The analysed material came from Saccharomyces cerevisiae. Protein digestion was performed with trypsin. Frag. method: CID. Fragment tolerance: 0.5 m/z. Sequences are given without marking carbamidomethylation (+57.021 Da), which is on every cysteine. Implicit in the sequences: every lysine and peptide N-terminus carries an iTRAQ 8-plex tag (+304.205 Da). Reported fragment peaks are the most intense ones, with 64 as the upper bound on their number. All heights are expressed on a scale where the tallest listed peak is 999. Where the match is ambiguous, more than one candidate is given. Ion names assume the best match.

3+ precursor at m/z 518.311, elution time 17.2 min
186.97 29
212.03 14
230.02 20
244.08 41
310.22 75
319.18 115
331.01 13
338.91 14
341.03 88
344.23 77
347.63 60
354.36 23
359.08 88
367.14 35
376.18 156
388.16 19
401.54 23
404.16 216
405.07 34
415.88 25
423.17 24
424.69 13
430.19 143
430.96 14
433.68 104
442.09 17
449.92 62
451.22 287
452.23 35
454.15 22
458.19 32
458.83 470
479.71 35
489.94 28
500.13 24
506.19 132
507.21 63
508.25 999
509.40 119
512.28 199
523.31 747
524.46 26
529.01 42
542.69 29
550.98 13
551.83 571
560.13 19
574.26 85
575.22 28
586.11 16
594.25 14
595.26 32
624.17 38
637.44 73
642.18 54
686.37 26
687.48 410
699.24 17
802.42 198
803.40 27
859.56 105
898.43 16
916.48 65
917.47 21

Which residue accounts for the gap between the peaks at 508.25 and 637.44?
With a residue mass of 129.04, glutamate (E) matches the gap of 129.19.

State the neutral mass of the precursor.
First m/z − 1.00728, then × 3: 1551.911 Da.

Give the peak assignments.
451.22: y1 +K, 508.25: y2 +G, 637.44: y3 +E, 319.18: y3 2+, 433.68: y6 2+ +DGG, 404.16: b1 +V, 574.26: b3 +LG, 687.48: b4 +I, 802.42: b5 +D, 859.56: b6 +G, 430.19: b6 2+, 916.48: b7 +G, 458.83: b7 2+, 523.31: b8 2+ +E, 551.83: b9 2+ +G, 376.18: y5 2+ or a1, 512.28: prec-H2O 3+, 405.07: b1 iso1, 452.23: y1 iso1, 509.40: y2 iso1, 803.40: b5 iso1, 917.47: b7 iso1

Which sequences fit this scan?
VLGIDGGEGK
Assignment confidence: very high, 99%

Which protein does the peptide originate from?
Alcohol dehydrogenase 1 (ADH1, P00330), residues 198 to 207.

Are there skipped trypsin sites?
No missed sites.

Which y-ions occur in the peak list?
y1, y2, y3 and y6.